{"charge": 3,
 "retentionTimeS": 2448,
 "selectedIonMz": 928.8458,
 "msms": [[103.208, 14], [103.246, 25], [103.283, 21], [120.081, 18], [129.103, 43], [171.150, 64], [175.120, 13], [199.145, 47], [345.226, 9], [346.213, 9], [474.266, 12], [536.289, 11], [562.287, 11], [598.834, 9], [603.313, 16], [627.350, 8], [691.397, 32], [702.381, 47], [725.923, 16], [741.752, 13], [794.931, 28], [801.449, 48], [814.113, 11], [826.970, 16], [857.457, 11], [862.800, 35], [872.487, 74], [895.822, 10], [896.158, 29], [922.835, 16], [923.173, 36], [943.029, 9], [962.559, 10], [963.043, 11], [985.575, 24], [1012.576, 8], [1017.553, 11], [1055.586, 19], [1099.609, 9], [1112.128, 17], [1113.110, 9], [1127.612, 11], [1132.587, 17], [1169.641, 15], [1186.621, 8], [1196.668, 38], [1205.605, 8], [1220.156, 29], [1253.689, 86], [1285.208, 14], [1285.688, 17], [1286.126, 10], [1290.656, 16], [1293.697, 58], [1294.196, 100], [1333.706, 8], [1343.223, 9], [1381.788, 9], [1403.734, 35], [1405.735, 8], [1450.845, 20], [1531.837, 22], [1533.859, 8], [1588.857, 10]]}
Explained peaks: [(120.081, "imm F"), (171.150, "a2"), (175.120, "y1"), (199.145, "b2"), (345.226, "y3"), (346.213, "b3"), (474.266, "y4"), (562.287, "b5"), (598.834, "y11²⁺"), (603.313, "y5"), (627.350, "y12²⁺"), (691.397, "y13²⁺"), (702.381, "y6"), (794.931, "b14²⁺"), (801.449, "y7"), (826.970, "y16²⁺"), (862.800, "y23³⁺"), (872.487, "y8"), (895.822, "y24³⁺"), (896.158, "y24³⁺+i"), (922.835, "precursor-H2O³⁺"), (923.173, "precursor-NH3³⁺"), (985.575, "y9"), (1017.553, "b8"), (1055.586, "y19²⁺"), (1099.609, "y10"), (1112.128, "y20²⁺"), (1132.587, "b9"), (1169.641, "y21²⁺"), (1196.668, "y11"), (1220.156, "y22²⁺"), (1253.689, "y12"), (1290.656, "b11"), (1293.697, "y23²⁺"), (1294.196, "y23²⁺+i"), (1343.223, "y24²⁺"), (1381.788, "y13"), (1403.734, "b12"), (1531.837, "b13"), (1588.857, "b14")]
Best hit: VVFTDIWRDGTLKGPNLAVVEEVAR (secure)
Modified residues: none
Share of listed intensity explained: 77%
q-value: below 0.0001
Observed mass: 2783.516 Da
Residues whose order the peaks leave open: W7-R8, G10-T11, V23-A24

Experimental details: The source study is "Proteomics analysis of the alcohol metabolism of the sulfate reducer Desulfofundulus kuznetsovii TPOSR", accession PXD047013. The sample comes from Desulfofundulus sp. TPOSR. Experimental condition: strain: TPOSR (DSM 110707); genome: GCF_011393055.1; material: cells; treatment: lactate (20 mM) as electron donor; time: mid-exponential phase. The sample was digested using trypsin. Precursors were fragmented using HCD; instrument: Orbitrap Exploris 480.